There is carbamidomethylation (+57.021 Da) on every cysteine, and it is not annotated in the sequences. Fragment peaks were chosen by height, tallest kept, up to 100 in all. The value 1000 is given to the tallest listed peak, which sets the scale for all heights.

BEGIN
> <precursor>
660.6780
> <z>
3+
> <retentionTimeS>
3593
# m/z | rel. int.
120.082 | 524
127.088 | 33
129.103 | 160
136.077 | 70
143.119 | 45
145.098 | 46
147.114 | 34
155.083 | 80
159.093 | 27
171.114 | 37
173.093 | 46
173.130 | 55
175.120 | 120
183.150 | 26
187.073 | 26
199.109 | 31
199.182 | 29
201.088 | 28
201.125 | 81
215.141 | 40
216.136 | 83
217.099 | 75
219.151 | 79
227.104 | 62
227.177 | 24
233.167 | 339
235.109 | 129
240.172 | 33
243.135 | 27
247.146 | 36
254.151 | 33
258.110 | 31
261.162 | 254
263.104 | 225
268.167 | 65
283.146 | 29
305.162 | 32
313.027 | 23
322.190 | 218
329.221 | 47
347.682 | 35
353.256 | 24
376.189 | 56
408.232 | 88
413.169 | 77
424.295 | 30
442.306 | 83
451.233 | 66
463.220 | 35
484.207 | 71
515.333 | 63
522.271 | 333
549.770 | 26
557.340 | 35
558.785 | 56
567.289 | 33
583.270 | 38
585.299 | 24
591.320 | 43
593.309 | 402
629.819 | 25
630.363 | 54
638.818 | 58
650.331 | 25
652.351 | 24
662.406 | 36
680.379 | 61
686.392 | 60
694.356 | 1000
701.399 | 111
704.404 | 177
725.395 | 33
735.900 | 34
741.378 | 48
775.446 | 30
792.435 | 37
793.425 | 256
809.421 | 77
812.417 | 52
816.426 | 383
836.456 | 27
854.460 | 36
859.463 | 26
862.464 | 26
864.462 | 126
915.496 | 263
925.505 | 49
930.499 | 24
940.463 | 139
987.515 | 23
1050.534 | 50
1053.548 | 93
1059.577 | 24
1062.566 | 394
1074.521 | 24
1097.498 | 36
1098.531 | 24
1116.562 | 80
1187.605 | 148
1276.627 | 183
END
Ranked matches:
1. FDLSKIPEGEAVTAAEFR - high
Calculated mass: 1979.0000 Da
Precursor mass error: +6.1 ppm
Share of listed intensity explained: 58%
Precursor neutral mass: 1979.012 Da
Order not fixed by the main ion series: F1-D2, P7-E8
Labelled peaks:
694.356 y6
120.082 imm. F
593.309 y5
522.271 y4
793.425 y7
263.104 b2
322.190 y2
1276.627 y12
704.404 b6
1187.605 b11
235.109 a2
864.462 y8
175.120 y1
442.306 int LSKI
216.136 int SK
201.125 int LS
155.083 int TA-H2O
1116.562 b10
413.169 int PEGE
484.207 int PEGEA
451.233 y3
227.104 int PE
686.392 b6-H2O
638.818 y12²⁺
558.785 b10²⁺
376.189 b3
173.130 int LS-CO
1050.534 y10
329.221 int LSK
145.098 int TA-CO
173.093 int TA
143.119 int AV-CO
591.320 b5
171.114 int AV
347.682 y6²⁺
463.220 b4
305.162 y2-NH3
258.110 int GEA
199.109 int PE-CO
201.088 int EA
859.463 y16²⁺
187.073 int EG
930.499 b8
585.299 b11-H2O²⁺
987.515 b9

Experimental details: Species sampled: Homo sapiens. Digestion of the proteins employed trypsin. Fragmentation | HCD.